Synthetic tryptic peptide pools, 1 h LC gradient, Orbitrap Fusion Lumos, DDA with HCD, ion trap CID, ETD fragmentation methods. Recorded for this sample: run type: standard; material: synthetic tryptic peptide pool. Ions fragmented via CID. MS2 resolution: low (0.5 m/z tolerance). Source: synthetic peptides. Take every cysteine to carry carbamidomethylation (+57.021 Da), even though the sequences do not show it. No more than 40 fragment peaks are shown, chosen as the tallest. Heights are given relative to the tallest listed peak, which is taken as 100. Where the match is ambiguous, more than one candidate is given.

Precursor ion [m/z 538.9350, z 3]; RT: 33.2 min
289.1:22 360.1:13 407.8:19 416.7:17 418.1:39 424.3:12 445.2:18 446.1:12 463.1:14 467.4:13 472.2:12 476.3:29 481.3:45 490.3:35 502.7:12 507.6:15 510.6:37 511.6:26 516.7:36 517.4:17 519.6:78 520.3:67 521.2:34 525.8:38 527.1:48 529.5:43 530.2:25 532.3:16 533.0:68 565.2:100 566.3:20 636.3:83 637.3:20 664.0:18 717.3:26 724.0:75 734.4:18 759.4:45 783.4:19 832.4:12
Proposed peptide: PATKFGETFAFENR
Confidence: 0.99
PTMs: none
Elemental formula: C74H107N19O22
Precursor error: -0.4 ppm
Bonds covered: 7 of 13
Observed mass: 1613.783 Da
Termini: one end was not made by the enzyme
Annotation:
- 289.1: y2 +NR
- 418.1: y3 +E
- 565.2: y4 +F
- 636.3: y5 +A
- 783.4: y6 +F
- 724.0: y12++
- 759.4: y13++ +A
- 832.4: b8
- 416.7: b8++
- 490.3: b9++ +F
- 525.8: b10++ +A
- 664.0: b12++ +FE
- 407.8: b8-H2O++
- 533.0: precursor-H2O+++
- 566.3: y4 13C
- 637.3: y5 13C